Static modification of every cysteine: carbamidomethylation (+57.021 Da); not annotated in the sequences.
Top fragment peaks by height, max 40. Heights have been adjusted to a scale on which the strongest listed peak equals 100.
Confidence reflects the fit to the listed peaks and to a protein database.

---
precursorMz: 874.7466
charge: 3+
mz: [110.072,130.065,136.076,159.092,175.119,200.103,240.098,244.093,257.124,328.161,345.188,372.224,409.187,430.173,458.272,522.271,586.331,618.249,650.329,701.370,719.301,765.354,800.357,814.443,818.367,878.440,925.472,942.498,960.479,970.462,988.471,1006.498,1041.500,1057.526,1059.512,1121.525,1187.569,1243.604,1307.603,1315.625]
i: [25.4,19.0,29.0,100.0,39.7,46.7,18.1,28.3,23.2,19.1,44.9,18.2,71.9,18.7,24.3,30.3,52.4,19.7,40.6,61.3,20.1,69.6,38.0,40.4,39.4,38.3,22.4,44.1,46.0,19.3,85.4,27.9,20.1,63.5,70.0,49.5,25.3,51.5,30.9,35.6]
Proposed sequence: YTEHSTVGLAQQWDQLDQLSM(+15.99)R (0.99)
Elemental formula: C112H172N32O39S
Calculated monoisotopic mass: 2621.2180 Da
Mass error: -0.0 ppm
Share of listed intensity explained: 91%
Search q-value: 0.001
Measured neutral mass: 2621.218 Da
Order not shown by the fragments: Y1-S5, G8-L9, S20-M21
Assignments: 175.12 is y1, 409.19 is y3, 522.27 is y4, 650.33 is y5, 765.35 is y6, 878.44 is y7, 1006.50 is y8, 1121.53 is y9, 1307.60 is y10, 618.25 is b5, 719.30 is b6, 818.37 is b7, 988.47 is b9, 1059.51 is b10, 1187.57 is b11, 1315.63 is b12, 345.19 is y3-CH4SO, 458.27 is y4-CH4SO, 586.33 is y5-CH4SO, 814.44 is y7-CH4SO, 942.50 is y8-CH4SO, 1057.53 is y9-CH4SO, 1243.60 is y10-CH4SO, 800.36 is b7-H2O, 970.46 is b9-H2O, 1041.50 is b10-H2O, 960.48 is a9, 200.10 is internal-AQ, 244.09 is internal-DQ, 257.12 is internal-QQ, 328.16 is internal-AQQ, 430.17 is internal-QWD, 110.07 is H immonium, 136.08 is Y immonium, 159.09 is W immonium

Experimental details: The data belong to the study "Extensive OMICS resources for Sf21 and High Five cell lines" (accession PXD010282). Organisms in this study: Spodoptera frugiperda and Trichoplusia ni. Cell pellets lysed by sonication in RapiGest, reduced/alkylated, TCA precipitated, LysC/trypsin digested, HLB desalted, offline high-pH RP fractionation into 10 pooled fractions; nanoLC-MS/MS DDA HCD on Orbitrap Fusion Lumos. Sample conditions: strain: Sf21; material: cells; extract: tryptic peptides, high pH reversed-phase prefractionated; method: MaxQuant Andromeda peak list, HCD FTMS. The digest was prepared with trypsin. Fragment peaks have been charge-reduced to 1+ wherever their charge could be determined.